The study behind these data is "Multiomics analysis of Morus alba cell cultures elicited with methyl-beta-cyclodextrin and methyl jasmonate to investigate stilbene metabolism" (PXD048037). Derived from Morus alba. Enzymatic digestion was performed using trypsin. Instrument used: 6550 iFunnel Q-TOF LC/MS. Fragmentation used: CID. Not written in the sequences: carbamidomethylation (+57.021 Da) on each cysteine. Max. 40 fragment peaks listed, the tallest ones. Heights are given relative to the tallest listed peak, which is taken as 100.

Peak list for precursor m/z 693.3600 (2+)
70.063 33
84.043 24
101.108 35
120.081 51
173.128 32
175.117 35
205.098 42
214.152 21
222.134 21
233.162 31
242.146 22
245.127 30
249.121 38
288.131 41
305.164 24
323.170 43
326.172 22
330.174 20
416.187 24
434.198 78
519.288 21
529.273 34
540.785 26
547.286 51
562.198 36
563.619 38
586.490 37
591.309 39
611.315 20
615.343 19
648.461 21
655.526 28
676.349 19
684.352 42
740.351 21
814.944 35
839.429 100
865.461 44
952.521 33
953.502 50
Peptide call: FGTQIFTETVSR
Estimated confidence: very high
Precursor error: +4.9 ppm
Share of listed intensity explained: 54%
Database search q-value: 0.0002
Protein: Thioredoxin reductase 2 (L484_007054, W9RKP0)
Protein positions: 130-141
Neutral mass: 1384.705 Da
Peaks accounted for: y1 175.117, y5 591.309, y7 839.429, y8 952.521, y9++ 540.785, b2 205.098, b4 434.198, b5 547.286, y2-NH3 245.127, y11-NH3++ 611.315, b3-H2O 288.131, b4-H2O 416.187, b5-H2O 529.273, b6-H2O 676.349, a5 519.288, parent-H2O++ 684.352, internal FT 249.121, imm E-H2O 84.043, imm F 120.081